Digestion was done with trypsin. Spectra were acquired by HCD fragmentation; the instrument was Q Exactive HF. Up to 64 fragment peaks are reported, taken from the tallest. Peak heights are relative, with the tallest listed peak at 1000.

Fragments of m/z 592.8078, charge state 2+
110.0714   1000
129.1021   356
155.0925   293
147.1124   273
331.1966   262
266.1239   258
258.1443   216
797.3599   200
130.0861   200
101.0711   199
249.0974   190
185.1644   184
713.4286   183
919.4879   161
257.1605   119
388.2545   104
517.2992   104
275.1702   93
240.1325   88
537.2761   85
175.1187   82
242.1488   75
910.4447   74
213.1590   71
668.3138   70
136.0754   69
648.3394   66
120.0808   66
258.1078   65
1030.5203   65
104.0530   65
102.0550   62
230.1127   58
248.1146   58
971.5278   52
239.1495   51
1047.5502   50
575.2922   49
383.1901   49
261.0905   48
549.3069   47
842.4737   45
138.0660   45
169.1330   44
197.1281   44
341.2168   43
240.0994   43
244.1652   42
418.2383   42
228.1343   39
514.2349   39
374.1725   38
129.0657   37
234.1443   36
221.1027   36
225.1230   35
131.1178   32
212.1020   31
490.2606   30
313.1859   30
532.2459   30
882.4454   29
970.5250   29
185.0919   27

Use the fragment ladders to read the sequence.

The precursor appears at m/z 592.8078 with charge 2+; its neutral mass is 1183.601 Da.

From the C-terminus, the y series, with water plus one proton (19.018) as its origin:
y1 147.1124: +128.0946 = K
y2 275.1702: +128.0578 = Q
y3 388.2545: +113.0843 = L/I
y4 517.2992: +129.0447 = E
y5 648.3394: +131.0402 = M
y? 919.4879: +271.1485 = an open gap
y? 1047.5502: +128.0623 = Q
Remaining mass between the last y ion and MH+: 137.06 = H

From a start of one proton (1.007), the b ions read from the N-terminal end:
b2 266.1239: +265.1166 = a gap that fits H + Q (order open)
b? 537.2761: +271.1522 = an open gap
b? 668.3138: +131.0377 = M
b? 797.3599: +129.0461 = E
b? 910.4447: +113.0848 = L/I
Last b ion to MH+ minus water: 256.15 = a gap that fits K + Q (order open)

That gives HQ<271.1522>MELQK; these steps do not settle the rest. I and L are not distinguished.

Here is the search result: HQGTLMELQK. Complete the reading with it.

271.1522 Da is GTL, whose residues add up to 271.153.
Its calculated mass is 1183.602 Da, and the precursor gives 1183.601.

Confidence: 99%
Ion assignments: 101.0711 [imm Q], 102.0550 [imm E], 104.0530 [imm M], 110.0714 [imm H], 129.1021 [y1-H2O], 130.0861 [y1-NH3], 147.1124 [y1], 242.1488 [internal LQ], 248.1146 [b2-H2O], 249.0974 [b2-NH3], 257.1605 [y2-H2O], 258.1443 [y2-NH3], 261.0905 [internal ME], 266.1239 [b2], 275.1702 [y2], 374.1725 [internal LME], 388.2545 [y3], 517.2992 [y4], 537.2761 [b5], 648.3394 [y5], 668.3138 [b6], 797.3599 [b7], 882.4454 [a8], 910.4447 [b8], 919.4879 [y8], 1030.5203 [y9-NH3], 1047.5502 [y9]